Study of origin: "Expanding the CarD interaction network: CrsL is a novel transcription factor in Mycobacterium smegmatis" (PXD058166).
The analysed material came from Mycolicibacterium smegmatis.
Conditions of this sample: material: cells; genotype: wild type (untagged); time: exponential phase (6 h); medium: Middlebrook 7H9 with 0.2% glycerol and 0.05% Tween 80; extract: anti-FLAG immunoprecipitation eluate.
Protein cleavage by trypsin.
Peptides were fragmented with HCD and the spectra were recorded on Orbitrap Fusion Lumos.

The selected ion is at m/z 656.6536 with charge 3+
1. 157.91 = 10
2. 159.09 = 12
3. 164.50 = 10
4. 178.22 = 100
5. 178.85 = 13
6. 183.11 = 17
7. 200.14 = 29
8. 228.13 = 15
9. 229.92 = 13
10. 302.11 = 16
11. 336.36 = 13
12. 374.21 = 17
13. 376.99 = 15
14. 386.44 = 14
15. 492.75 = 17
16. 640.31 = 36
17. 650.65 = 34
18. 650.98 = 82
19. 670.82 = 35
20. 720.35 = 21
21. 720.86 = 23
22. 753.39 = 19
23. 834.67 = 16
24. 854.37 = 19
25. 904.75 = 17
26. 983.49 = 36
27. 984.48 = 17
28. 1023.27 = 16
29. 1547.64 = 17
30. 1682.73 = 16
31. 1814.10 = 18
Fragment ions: 374.21 = y4, 640.31 = y6, 753.39 = y7, 983.49 = y9, 670.82 = y12^2+, 720.35 = y13^2+, 228.13 = b2, 854.37 = b7-H2O, 200.14 = a2, 650.65 = parent-H2O^3+, 650.98 = parent-NH3^3+, 302.11 = int. DW, 159.09 = imm(W), 720.86 = y13^2+ isotope
Call: QVDWVDEITELHEAGAR
How sure: 0.90
Chemical formula: C85H130N24O30 | Calculated monoisotopic mass: 1966.9385 Da | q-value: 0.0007 | Neutral mass: 1966.939 Da